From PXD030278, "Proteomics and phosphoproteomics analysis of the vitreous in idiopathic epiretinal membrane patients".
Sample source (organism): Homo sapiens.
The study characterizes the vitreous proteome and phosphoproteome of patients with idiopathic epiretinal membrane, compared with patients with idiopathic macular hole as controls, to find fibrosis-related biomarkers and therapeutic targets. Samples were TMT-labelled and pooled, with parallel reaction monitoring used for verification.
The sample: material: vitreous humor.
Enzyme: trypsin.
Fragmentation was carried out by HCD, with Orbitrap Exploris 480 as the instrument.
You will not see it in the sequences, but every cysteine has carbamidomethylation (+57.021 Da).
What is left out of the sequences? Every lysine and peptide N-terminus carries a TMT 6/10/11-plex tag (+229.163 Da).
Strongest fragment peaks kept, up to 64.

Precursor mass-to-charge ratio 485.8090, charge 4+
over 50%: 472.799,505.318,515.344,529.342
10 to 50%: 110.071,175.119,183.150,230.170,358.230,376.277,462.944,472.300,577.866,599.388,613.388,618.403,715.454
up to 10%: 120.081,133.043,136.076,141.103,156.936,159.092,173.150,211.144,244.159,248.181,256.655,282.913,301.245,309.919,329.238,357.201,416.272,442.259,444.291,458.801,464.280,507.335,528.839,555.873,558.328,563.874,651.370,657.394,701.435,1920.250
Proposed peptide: VSNKGLPAPIEK
ID confidence: confident, 99%
Molecular formula: C80[13C]12H157N18[15N]3O23
Error: -0.3 ppm
Share of listed intensity explained: 69%
Bond coverage: 10 of 11
Protein match: Immunoglobulin heavy constant gamma 2 (IGHG2, P01859)
Position in protein: 202-213
Ion assignments: 376.277: y1, 505.318: y2, 618.403: y3, 715.454: y4, 358.230: y4^2, 329.238: b1, 416.272: b2, 444.291: b4^2, 472.799: b5^2, 529.342: b6^2, 577.866: b7^2, 613.388: b8^2, 244.159: y2-18^2, 464.280: b5-17^2, 301.245: a1, 183.150: int LP-28, 211.144: int LP, 230.170: cleaved tag